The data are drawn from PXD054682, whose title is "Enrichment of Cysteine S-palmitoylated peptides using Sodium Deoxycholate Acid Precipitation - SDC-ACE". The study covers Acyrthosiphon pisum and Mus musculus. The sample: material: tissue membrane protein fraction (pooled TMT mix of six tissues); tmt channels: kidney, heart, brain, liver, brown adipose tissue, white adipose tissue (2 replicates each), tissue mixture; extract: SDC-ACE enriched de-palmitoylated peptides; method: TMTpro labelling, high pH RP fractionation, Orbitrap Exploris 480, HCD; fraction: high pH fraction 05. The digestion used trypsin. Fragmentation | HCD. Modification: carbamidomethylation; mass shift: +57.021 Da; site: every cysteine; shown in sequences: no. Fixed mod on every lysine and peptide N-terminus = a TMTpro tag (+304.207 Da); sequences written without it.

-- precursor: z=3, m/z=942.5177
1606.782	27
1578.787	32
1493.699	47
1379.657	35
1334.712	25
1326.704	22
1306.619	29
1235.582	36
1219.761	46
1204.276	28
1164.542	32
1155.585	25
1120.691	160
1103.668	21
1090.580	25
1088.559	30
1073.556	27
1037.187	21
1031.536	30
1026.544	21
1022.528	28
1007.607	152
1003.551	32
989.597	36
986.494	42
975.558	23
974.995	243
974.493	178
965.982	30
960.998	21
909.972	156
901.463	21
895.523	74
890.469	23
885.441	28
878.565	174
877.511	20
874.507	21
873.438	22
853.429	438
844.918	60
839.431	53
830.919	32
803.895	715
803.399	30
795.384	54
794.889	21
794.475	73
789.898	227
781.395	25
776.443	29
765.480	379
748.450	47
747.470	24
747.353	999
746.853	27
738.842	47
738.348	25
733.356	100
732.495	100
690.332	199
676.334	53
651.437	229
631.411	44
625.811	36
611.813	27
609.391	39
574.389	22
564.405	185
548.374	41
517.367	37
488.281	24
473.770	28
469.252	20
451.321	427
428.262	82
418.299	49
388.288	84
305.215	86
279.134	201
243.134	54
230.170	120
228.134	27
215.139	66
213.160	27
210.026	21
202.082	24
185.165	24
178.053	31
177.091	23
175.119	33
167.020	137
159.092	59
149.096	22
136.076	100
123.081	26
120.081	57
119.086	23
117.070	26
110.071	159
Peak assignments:
451.321 y1 +K
564.405 y2 +L
651.437 y3 +S
765.480 y4 +N
878.565 y5 +I
1007.607 y6 +E
1120.691 y7 +L
1219.761 y8 +V
890.469 b5
1003.551 b6 +I
1090.580 b7 +S
625.811 b8(2+) +C
1379.657 b9 +E
690.332 b9(2+)
1493.699 b10 +N
747.353 b10(2+)
1606.782 b11 +L
803.895 b11(2+)
853.429 b12(2+) +V
909.972 b13(2+) +L
974.493 b14(2+) +E
747.470 y4-H2O
748.450 y4-NH3
989.597 y6-H2O
1103.668 y7-NH3
873.438 b5-NH3
1073.556 b7-NH3
738.348 b10-H2O(2+)
738.842 b10-NH3(2+)
794.889 b11-H2O(2+)
795.384 b11-NH3(2+)
844.918 b12-NH3(2+)
901.463 b13-NH3(2+)
965.982 b14-NH3(2+)
1022.528 b15-NH3(2+)
975.558 a6
1578.787 a11
185.165 int. LV-CO
202.082 int. NS
213.160 int. LV
215.139 int. LE-CO
228.134 int. NI
243.134 int. LE
305.215 cleaved tag
974.995 b14(2+) M+1
Best match: GREENISCENLVLEINSLK
How sure: almost certain
Not ruled out: n/a
Modified residues: only the fixed ones | Formula: C108[13C]14H207N29[15N]4O40S | Monoisotopic mass: 2824.5250 Da | Mass error: +2.2 ppm | Matched intensity: 67% | Bond coverage: 14 of 18 | Species: Mus musculus | Observed mass: 2824.531 Da | Residues the ladder does not order: G1-N5